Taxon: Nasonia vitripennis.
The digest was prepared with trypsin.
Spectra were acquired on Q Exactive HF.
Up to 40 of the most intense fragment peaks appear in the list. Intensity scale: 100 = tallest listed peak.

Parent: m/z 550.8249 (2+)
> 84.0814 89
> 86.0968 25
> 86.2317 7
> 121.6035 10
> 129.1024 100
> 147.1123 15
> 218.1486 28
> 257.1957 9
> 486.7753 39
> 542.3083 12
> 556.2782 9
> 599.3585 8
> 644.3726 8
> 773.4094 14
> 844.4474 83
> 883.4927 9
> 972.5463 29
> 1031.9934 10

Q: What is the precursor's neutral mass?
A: That works out to 1099.635 Da: (m/z − 1.00728) × 2.

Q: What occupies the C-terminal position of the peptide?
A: Lysine [K].

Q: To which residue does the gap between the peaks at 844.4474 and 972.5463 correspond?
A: The residue matching the gap of 128.0989 is lysine (K), residue mass 128.0950.

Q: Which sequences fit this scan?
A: KKAEAAAAAAAK
Reliability: 99%
Close rivals: n/a

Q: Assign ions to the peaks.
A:
* 147.1123 = y1
* 218.1486 = y2
* 644.3726 = y8
* 773.4094 = y9
* 844.4474 = y10
* 972.5463 = y11
* 486.7753 = y11^2
* 257.1957 = b2
* 883.4927 = b10
* 129.1024 = y1-H2O
* 542.3083 = precursor-NH3^2
* 84.0814 = imm(K-NH3)

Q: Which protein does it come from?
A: Cysteine--tRNA ligase, cytoplasmic (100117013, A0A7M7G7S0), residues 657 to 668.

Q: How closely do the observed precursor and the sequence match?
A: The expected m/z is 550.8248, making the error +0.3 ppm.

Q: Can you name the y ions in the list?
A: y1, y2, y8, y9, y10 and y11.

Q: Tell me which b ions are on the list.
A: b2 and b10.